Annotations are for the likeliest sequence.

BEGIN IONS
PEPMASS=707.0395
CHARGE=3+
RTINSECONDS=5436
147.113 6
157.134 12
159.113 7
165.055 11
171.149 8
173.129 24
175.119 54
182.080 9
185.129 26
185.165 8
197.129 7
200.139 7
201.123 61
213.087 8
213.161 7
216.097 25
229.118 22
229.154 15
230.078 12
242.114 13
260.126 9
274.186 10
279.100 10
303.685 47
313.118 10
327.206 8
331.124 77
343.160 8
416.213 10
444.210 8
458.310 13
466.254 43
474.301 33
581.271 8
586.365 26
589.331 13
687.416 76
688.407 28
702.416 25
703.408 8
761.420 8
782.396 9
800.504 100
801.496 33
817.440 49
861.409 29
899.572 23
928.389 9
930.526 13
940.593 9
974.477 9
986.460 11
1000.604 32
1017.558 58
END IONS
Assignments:
y1 175.119
y2 274.186
y4 474.301
y5 589.331
y6 702.416
y7 817.440
y8 930.526
y9 1017.558
b7 861.409
DNI internal 343.160
Potential peptides:
#1 KEVQFDNIQSLDLDLSVR | firm, 99%
Modified residues: none; Chemical formula: C92H151N25O32; Theoretical neutral mass: 2118.0957 Da; Error: +0.5 ppm; Share of listed intensity explained: 24%; Cleavages seen: 9 of 17; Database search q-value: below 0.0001; Order taken from the database: K1-N7, I8-Q9, L15-S16
Likely co-fragmented peptide: TNDIAGDGTTTATVLTQAIVR/3 at m/z 706.71, with b2 216.097, b3 331.124, b4 444.210, y4 458.310, y5 586.365, y6 687.416, y7 800.504, y8 899.572

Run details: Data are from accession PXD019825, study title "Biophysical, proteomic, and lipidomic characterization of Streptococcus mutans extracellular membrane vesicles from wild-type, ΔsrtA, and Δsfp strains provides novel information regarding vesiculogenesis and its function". The biological material was derived from Streptococcus mutans serotype C. Conditions of this sample: material: cytoplasmic membrane; medium: Terleckyj defined medium; genotype: wild type. The protease here was trypsin. Instrument of acquisition: Q Exactive HF.